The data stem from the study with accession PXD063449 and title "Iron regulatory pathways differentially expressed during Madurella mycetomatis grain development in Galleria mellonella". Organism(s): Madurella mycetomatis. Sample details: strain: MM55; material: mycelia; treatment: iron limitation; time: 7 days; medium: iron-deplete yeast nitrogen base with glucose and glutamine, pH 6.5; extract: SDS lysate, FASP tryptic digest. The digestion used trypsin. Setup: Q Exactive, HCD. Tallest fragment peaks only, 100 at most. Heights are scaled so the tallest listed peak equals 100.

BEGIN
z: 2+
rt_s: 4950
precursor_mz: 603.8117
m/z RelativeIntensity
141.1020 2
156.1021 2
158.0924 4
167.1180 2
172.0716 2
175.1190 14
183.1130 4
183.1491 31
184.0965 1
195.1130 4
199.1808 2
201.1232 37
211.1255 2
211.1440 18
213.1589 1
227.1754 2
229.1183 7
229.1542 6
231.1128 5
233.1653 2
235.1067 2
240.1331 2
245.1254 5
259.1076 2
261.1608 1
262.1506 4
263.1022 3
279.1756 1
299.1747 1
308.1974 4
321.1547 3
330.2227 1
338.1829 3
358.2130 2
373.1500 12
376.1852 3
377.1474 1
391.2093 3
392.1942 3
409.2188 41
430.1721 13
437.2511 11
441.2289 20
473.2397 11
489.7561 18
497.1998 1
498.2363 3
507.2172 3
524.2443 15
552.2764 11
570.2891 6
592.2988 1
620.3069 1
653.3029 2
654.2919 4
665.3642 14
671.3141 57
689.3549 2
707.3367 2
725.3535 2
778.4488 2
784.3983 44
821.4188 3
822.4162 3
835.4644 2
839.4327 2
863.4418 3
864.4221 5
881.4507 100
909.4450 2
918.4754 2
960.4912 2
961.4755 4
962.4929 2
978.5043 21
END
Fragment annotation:
- y1 +R, 175.12
- y2 +S, 262.15
- y3 +F, 409.22
- y4 +D, 524.24
- y5 +F, 671.31
- y6 +L, 784.40
- y7 +P, 881.45
- y7(2+), 441.23
- y8 +P, 978.50
- y8(2+), 489.76
- b2 +DL, 229.12
- y1-NH3, 158.09
- y2-NH3, 245.13
- y3-H2O, 391.21
- y3-NH3, 392.19
- y4-NH3, 507.22
- y5-H2O, 653.30
- y5-NH3, 654.29
- y7-H2O, 863.44
- y7-NH3, 864.42
- y8-H2O, 960.49
- y8-NH3, 961.48
- b6-H2O, 665.36
- a2, 201.12
- int PP-CO, 167.12
- int LP-CO, 183.15
- int PP, 195.11
- int LP, 211.14
- int LF-CO, 233.17
- int FS, 235.11
- int LF, 261.16
- int FD, 263.10
- int LPP, 308.20
- int PLF, 358.21
- int LFD, 376.19
- int PLFD, 473.24
- int FDFS, 497.20
- int PPLFD, 570.29
- int PLFDF, 620.31
- int PLFDFS, 707.34
Peptide matches: {"DLPPLFDFSR": "confident, 99%"}
Mods: none | Formula: C57H83N13O16 | Calculated monoisotopic mass: 1205.6081 Da | Precursor mass error: +0.6 ppm | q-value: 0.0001 | Source protein: Protein kinase gsk3 (MMYC01_210487, A0A175VNS8) | Observed mass: 1205.609 Da